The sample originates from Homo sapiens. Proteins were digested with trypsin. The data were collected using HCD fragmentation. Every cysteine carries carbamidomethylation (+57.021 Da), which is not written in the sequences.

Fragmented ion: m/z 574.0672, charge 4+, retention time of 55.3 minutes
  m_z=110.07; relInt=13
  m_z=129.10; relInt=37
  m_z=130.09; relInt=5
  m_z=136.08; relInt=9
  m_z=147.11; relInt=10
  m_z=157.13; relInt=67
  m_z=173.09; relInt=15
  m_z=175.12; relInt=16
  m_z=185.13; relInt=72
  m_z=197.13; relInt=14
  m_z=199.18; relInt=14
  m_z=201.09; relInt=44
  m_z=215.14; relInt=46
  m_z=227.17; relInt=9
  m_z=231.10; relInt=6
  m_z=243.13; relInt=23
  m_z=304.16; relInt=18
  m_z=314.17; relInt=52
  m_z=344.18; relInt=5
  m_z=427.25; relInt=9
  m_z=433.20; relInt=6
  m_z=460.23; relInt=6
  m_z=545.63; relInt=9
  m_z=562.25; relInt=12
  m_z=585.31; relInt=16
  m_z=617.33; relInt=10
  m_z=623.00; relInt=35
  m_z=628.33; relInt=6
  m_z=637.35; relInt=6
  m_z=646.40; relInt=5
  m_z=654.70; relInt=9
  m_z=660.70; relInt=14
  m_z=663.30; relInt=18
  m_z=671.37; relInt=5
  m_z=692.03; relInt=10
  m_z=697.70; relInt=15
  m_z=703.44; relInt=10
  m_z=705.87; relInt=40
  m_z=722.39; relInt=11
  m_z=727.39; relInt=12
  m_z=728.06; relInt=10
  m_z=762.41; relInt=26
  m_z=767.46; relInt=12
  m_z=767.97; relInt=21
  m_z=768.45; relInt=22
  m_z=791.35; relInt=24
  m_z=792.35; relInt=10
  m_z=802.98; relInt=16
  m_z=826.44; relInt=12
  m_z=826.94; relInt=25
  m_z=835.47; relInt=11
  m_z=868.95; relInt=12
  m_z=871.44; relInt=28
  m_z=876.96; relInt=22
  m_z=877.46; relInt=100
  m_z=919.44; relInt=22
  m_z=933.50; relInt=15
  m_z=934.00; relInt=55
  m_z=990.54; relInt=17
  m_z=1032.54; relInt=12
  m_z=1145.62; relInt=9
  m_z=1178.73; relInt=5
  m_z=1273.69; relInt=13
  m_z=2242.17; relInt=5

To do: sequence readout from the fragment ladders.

The neutral mass calculated from the precursor m/z 574.0672 and charge 4+ is 2292.240 Da.

y ions in order from the C-terminus, measured from water plus a proton (19.018):
y1 175.12: +156.10 = R
y2 304.16: +129.04 = E
y3 433.20: +129.04 = E
y4 562.25: +129.05 = possibly E
y5 663.30: +101.05 = T
y6 791.35: +128.05 = Q
y7 919.44: +128.09 = K
y8 1032.54: +113.10 = L/I
y9 1145.62: +113.08 = L/I
y10 1273.69: +128.07 = Q
What remains between the final y ion and the whole peptide (MH+)? 1019.56 = a gap, not read here

b ladder, read from the N-terminal end, beginning with a proton (1.007):
b2 185.13: +184.12 = a gap (could be A + L/I, in either order)
b3 314.17: +129.04 = E
b4 427.25: +113.08 = L/I

Given the precursor mass, the b ion at 427.25 and the y ion at 1273.69 break bonds that are 593.31 apart: a gap, not read here

These singly charged ions give only part of the sequence: <gap 184.12>EL<gap 593.31>QLLKQT<gap 129.05>EER. L = Leu or Ile.

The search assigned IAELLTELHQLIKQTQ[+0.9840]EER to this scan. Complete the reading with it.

- IA: calculated 184.121, observed 184.12
- LTELH: calculated 593.317, observed 593.31
- Q[+0.9840]: calculated 129.043, observed 129.05
Whole peptide: calculated 2292.233 Da, measured 2292.240.

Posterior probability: 99%
Peak identities:
immonium H	110.07
a2	157.13
internal-AE-CO	173.09
y1	175.12
b2	185.13
internal-LT-H2O	197.13
internal-LL-CO	199.18
internal-AE	201.09
internal-LT	215.14
internal-LL	227.17
internal-TE	231.10
internal-EL	243.13
y2	304.16
b3	314.17
internal-LTE	344.18
b4	427.25
y3	433.20
y7 2+	460.23
y4	562.25
y14 3+	585.31
y15 3+	623.00
y10-H2O 2+	628.33
y10 2+	637.35
y16 3+	660.70
y5	663.30
y11 2+	705.87
y18 3+	727.39
y12 2+	762.41
y6	791.35
y13 2+	826.94
y14-NH3 2+	868.95
y14 2+	877.46
y7	919.44
y15 2+	934.00
y16 2+	990.54
y8	1032.54
y9	1145.62
y10	1273.69